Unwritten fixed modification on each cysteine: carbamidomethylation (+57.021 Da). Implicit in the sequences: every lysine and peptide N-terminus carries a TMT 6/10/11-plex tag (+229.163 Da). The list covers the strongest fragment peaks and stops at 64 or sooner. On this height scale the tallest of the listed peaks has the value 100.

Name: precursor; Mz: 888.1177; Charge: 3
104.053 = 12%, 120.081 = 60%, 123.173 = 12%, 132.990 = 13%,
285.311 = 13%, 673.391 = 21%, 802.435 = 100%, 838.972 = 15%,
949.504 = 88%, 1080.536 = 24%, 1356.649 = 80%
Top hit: LAMQEFMILPVGAQNFHEAMR, probability 0.90
Mods: only the fixed ones | Elemental formula: C116[13C]4H189N30[15N]O31S3 | Monoisotopic mass: 2661.3432 Da | Error: -4.5 ppm | Bonds covered: 5 of 20 | Taxon: Danio rerio | Measured neutral mass: 2661.331 Da
Explained peaks: 104.053 Imm-M | 120.081 Imm-F | 673.391 b4+ | 802.435 b5+ | 949.504 b6+ | 1080.536 b7+ | 1356.649 y12+

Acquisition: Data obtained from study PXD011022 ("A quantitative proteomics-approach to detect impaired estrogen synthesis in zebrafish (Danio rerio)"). Sample origin: Danio rerio. The sample was digested using trypsin. Spectra from Q Exactive.